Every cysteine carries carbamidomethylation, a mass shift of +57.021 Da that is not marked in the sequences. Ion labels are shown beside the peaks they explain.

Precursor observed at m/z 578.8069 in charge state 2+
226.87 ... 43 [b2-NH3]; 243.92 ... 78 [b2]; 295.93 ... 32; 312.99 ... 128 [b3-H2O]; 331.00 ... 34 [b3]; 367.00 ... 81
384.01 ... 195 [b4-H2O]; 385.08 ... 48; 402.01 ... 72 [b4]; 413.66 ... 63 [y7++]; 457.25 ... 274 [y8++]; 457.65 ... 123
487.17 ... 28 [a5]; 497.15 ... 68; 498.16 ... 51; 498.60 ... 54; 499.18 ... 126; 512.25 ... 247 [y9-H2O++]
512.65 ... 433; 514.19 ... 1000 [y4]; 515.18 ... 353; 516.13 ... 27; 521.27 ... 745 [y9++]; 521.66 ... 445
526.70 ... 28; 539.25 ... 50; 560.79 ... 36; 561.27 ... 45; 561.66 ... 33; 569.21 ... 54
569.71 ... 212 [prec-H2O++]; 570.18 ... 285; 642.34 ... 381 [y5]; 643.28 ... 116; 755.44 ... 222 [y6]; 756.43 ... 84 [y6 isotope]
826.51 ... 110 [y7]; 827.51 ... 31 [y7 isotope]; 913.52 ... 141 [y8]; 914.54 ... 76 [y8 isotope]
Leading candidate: DQSALKPNQR, 0.99
Modifications: none
Elemental formula: C47H81N17O17
Backbone bonds with an ion: 6 of 9
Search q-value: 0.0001

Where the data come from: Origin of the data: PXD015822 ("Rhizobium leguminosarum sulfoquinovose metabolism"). Taxonomy: Rhizobium cf. leguminosarum. Recorded for this sample: material: whole cell lysate; treatment: sulfoquinovose. Enzyme: trypsin. Mass spectrometer LTQ Orbitrap Elite, fragmentation CID. Fragments were measured at unit resolution, so match them within 0.5 m/z.